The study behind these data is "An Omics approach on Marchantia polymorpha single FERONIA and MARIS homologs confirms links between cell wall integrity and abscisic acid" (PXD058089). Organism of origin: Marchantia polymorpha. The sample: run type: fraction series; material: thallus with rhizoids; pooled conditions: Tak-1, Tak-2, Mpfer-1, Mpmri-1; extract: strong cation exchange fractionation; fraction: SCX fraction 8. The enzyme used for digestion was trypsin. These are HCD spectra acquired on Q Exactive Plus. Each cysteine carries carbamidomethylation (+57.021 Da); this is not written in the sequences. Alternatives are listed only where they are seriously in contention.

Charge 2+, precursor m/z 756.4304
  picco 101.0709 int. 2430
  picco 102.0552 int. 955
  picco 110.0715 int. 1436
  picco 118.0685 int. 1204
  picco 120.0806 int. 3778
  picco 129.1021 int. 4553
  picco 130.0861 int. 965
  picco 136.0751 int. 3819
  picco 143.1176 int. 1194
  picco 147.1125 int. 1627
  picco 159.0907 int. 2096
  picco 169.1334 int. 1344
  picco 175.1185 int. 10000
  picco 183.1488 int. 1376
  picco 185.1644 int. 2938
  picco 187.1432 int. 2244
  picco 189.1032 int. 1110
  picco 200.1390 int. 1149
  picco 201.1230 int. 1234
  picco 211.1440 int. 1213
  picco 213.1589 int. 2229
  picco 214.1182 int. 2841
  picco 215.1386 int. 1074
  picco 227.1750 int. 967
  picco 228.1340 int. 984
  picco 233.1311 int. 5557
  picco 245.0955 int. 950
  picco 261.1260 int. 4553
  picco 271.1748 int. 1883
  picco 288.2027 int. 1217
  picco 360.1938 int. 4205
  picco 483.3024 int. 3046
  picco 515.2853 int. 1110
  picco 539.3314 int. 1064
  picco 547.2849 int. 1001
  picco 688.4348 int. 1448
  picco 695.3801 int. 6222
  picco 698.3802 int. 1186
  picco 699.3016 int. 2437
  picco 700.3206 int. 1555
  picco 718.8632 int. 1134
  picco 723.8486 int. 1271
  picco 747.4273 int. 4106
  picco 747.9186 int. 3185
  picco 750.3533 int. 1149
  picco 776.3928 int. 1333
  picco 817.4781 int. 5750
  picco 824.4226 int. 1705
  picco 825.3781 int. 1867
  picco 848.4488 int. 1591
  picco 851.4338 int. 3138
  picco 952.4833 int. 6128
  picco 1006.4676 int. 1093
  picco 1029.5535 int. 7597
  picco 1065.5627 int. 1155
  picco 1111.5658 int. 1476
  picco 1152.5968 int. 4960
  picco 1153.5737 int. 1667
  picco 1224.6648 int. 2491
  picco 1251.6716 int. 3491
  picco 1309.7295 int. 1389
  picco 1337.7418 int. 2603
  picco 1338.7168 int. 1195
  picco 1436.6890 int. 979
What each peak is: 102.0552 is E immonium, 175.1185 is y1, 214.1182 is b2, 271.1748 is y2-NH3, 288.2027 is y2, 483.3024 is b4, 515.2853 is y9^2, 547.2849 is b10-H2O^2, 688.4348 is y6, 695.3801 is b6, 698.3802 is y12-NH3^2, 747.4273 is prec-H2O^2, 747.9186 is prec-NH3^2, 817.4781 is y7, 824.4226 is b7, 1029.5535 is y9, 1111.5658 is b10, 1224.6648 is b11, 1337.7418 is b12
Suggested sequence: VNIRPDEISSIIR
ID confidence: secure
Modifications: none | Molecular formula: C65H114N20O21 | Precursor mass error: -0.3 ppm | Explained intensity: 39% | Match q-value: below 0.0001 | Protein match: ATP synthase subunit alpha, chloroplastic (atpA, P06283) | Observed mass: 1510.846 Da
Probable co-eluting peptide: M[Oxidation]IVSITGATGFVGSR (2+), giving 261.1260 is b2, 360.1938 is b3, 851.4338 is y9, 952.4833 is y10, 1065.5627 is y11, 1152.5968 is y12, 1251.6716 is y13